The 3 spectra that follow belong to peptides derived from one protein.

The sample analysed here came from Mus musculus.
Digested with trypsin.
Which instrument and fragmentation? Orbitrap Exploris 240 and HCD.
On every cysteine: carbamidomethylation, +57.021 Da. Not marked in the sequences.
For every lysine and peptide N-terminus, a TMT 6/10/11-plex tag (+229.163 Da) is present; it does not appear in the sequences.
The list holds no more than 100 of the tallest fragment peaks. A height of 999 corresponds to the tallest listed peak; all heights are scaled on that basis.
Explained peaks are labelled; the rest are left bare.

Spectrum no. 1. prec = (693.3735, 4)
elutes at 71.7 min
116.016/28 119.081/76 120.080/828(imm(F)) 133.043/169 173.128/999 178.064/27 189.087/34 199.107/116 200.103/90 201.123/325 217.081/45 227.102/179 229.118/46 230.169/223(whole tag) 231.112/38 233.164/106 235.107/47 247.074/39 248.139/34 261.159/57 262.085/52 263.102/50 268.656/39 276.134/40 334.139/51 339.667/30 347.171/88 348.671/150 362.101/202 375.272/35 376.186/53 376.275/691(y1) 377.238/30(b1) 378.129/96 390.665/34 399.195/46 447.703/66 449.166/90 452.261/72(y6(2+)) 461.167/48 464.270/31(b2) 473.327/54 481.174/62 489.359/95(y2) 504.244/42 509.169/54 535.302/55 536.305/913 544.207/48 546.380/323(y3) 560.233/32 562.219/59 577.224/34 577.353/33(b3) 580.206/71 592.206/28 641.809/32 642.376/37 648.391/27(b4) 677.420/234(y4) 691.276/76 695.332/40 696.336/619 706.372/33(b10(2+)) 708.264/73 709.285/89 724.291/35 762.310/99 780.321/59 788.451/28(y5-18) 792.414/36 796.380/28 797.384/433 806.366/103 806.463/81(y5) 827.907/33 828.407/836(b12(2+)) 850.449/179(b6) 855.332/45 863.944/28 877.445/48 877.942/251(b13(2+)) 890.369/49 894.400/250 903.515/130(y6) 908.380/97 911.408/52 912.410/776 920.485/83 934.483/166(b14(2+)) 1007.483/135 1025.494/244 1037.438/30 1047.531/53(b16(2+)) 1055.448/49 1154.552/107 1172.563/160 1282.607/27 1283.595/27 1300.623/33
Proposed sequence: FSIASDYRLEEDVLPEMGIK
Confidence: 0.99

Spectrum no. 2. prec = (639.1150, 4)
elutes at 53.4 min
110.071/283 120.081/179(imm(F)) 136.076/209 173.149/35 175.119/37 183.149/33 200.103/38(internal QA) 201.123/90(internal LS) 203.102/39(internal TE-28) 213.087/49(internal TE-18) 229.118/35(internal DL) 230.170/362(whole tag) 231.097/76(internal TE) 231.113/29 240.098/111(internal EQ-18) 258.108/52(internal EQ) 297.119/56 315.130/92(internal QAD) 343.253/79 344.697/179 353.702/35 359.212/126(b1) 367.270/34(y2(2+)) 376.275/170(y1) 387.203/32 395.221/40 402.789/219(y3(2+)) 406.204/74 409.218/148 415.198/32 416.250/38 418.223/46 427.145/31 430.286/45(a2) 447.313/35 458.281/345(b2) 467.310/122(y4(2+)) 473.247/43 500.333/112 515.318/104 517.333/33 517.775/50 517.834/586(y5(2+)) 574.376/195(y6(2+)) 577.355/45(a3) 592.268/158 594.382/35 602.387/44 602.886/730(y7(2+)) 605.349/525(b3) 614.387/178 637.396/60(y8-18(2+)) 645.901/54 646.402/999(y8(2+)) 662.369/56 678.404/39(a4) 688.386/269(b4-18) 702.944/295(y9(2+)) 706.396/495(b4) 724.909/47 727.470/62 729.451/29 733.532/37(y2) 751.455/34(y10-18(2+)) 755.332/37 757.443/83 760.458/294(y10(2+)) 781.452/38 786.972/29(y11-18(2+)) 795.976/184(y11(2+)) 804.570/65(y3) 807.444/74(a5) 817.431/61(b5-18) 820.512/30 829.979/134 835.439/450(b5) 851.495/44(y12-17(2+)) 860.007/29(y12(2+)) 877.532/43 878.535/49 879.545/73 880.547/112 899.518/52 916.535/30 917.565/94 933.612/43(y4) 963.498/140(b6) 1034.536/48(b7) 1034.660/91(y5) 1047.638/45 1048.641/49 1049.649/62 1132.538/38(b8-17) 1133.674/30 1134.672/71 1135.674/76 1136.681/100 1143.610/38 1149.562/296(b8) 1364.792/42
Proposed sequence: EVFTEQADLSGITEAKK
Confidence: 0.99

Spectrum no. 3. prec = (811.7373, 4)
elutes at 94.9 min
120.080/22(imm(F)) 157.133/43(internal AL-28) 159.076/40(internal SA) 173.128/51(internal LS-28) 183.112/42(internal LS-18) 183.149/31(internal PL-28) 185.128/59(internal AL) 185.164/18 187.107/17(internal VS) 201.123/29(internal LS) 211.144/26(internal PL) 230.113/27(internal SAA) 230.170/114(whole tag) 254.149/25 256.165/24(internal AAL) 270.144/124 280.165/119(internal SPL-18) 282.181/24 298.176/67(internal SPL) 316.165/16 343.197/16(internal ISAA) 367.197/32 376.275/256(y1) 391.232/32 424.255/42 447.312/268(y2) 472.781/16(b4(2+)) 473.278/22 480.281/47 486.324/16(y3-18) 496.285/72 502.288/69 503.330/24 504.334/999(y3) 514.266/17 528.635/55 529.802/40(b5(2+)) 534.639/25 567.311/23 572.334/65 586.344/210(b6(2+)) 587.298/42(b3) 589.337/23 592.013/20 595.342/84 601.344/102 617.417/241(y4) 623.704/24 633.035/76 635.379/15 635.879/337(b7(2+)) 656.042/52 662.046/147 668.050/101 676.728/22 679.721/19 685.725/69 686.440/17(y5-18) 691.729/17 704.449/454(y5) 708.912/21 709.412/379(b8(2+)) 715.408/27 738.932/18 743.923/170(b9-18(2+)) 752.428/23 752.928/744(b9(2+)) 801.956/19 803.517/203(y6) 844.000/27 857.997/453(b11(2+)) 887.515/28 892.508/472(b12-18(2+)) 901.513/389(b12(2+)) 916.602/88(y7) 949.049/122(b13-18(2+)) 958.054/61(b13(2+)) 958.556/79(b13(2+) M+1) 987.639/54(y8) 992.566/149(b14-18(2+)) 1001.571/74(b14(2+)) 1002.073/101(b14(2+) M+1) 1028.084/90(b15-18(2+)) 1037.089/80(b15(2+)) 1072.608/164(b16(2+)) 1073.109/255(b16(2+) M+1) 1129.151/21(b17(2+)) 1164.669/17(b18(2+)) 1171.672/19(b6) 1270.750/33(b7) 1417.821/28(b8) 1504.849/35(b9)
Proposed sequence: NQDKNIVFSPLSISAALALVSLGAK
Confidence: 0.99

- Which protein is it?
  Serine (or cysteine) peptidase inhibitor, clade A, member 3K (Serpina3k, A0A0R4J0I1).

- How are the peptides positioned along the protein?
  NQDKNIVFSPLSISAALALVSLGAK (67-91), FSIASDYRLEEDVLPEMGIK (315-334), EVFTEQADLSGITEAKK (335-351).

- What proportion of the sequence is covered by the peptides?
  62 of the 418 residues, or 15%.